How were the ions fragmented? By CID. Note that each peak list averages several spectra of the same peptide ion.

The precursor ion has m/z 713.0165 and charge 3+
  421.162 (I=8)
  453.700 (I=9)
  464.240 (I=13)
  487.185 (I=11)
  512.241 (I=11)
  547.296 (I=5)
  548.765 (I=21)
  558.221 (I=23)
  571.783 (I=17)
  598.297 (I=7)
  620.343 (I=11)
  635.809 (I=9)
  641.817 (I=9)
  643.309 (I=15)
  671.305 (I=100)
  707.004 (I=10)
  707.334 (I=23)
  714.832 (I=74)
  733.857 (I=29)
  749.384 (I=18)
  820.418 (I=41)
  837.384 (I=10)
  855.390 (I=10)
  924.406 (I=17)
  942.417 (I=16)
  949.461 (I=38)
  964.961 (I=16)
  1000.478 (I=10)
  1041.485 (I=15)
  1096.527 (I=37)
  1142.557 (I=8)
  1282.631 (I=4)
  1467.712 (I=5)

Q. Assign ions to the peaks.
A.
y4: 464.240
y5: 620.343
y6: 749.384
y7: 820.418
y8: 949.461
y9: 1096.527
y9(2+): 548.765
y10(2+): 598.297
y11: 1282.631
y11(2+): 641.817
y13(2+): 733.857
y17(2+): 964.961
y18(2+): 1000.478
b4: 487.185
b5: 558.221
b6: 671.305
b8: 855.390
b9: 942.417
b10: 1041.485
b15(2+): 837.384
b9-H2O: 924.406
b10-H2O(2+): 512.241
a6: 643.309
p-H2O(3+): 707.004
p-NH3(3+): 707.334
int(AYDA): 421.162

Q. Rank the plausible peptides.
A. HAYDALPSSVFEAERPGYK, secure, 99%